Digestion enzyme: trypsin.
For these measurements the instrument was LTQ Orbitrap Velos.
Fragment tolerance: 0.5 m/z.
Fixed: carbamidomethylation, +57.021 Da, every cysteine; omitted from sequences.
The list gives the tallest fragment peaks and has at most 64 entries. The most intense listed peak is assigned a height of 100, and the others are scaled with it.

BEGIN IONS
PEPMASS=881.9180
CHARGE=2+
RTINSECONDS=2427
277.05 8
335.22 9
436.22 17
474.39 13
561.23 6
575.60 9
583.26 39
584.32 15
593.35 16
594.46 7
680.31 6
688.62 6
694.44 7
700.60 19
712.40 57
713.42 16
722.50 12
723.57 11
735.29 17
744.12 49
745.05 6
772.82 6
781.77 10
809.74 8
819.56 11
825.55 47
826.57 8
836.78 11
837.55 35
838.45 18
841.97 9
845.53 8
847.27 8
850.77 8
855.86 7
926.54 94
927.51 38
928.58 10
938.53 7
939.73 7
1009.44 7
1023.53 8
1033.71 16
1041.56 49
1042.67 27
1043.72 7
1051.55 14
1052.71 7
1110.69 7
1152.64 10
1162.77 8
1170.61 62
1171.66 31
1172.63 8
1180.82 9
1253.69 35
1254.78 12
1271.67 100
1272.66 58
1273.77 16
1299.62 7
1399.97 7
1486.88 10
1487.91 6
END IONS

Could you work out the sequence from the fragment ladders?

The precursor's neutral mass is 1761.821 Da, given m/z 881.9180 and charge 2+.

Take water plus a proton (19.018) as the start and read the y series from the C-terminus:
y2 335.22: +316.20 = a gap, perhaps C(+57.02) + R
y3 436.22: +101.00 = T
y4 583.26: +147.04 = F
y5 712.40: +129.14 = E
y6 825.55: +113.15 = L/I
y7 926.54: +100.99 = T
y8 1041.56: +115.02 = D
y9 1170.61: +129.05 = E
y10 1271.67: +101.06 = T
y11 1399.97: +128.30 = K/Q
y12 1486.88: +86.91 = S
From the last y ion up to MH+: 275.95 = a gap, perhaps E + F, or E + M(+15.99), or L/I + Y

From the N-terminus, the b series, with one proton (1.007) as its origin:
b2 277.05: +276.04 = a gap, perhaps E + F, or E + M(+15.99), or L/I + Y
b 593.35: +316.30 = a gap, perhaps C(+57.02) + R
b 722.50: +129.15 = E
b 837.55: +115.05 = D
b 938.53: +100.98 = T
b 1051.55: +113.02 = L/I
b 1180.82: +129.27 = E

Together the steps give {276.04}S(K/Q)TEDTLEFT{316.20}, with each open stretch written as its mass. Each L may be isoleucine.

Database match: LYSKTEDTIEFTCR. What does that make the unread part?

276.04: LY, 276.147 by calculation
316.20: C(cam)R, 316.132 by calculation
Whole peptide: calculated 1761.824 Da, measured 1761.821.

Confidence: secure
Annotation: 335.22: y2, 436.22: y3, 583.26: y4, 712.40: y5, 825.55: y6, 926.54: y7, 1041.56: y8, 1170.61: y9, 1271.67: y10, 1399.97: y11, 700.60: y11 2+, 1486.88: y12, 744.12: y12 2+, 277.05: b2, 593.35: b5, 722.50: b6, 837.55: b7, 938.53: b8, 1051.55: b9, 1180.82: b10, 474.39: b4-H2O, 575.60: b5-H2O, 819.56: b7-H2O, 1033.71: b9-H2O, 1162.77: b10-H2O, 1299.62: a11, 1023.53: y8-H2O or a9, 1152.64: y9-H2O or a10, 584.32: y4 iso1, 594.46: b5 iso1, 713.42: y5 iso1, 826.57: y6 iso1, 838.45: b7 iso1, 927.51: y7 iso1, 1042.67: y8 iso1, 1052.71: b9 iso1, 1171.66: y9 iso1, 1272.66: y10 iso1, 1487.91: y12 iso1